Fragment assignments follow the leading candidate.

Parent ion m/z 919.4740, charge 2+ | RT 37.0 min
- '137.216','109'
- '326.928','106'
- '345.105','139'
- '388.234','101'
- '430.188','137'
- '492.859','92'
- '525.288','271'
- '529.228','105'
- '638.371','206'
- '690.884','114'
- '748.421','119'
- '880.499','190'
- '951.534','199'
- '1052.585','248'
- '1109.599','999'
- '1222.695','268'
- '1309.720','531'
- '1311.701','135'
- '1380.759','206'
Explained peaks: 388.234: y4, 525.288: y5, 638.371: y6, 880.499: y8, 951.534: y9, 1052.585: y10, 1109.599: y11, 1222.695: y12, 1309.720: y13, 1380.759: y14, 690.884: y14++, 345.105: b4, 529.228: b6
Matches:
#1 GDGDLASIGTAEIIHAAAR	secure
Mods: none
Elemental formula: C77H128N24O28
Mass error: +0.2 ppm
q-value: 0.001
Protein match: 2-oxoglutarate oxidoreductase (CPZ25_019425, A0A4V1GMI4)
Species: Eubacterium maltosivorans
Neutral mass: 1836.933 Da
Specificity: one end was not made by the enzyme
Order taken from the database: G1-D4, E12-I13, A16-R19

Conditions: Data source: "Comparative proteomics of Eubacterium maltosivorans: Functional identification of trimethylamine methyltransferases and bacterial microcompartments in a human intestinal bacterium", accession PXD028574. The sample was taken from Eubacterium maltosivorans. Experimental condition: material: cells; medium: basal medium with 2.5 g/L peptone and 2.5 g/L yeast extract; treatment: carnitine; dose: 20 mM; time: late exponential phase. Proteins were proteolysed with trypsin. The instrument in this experiment was Orbitrap Exploris 480; ions were fragmented by HCD.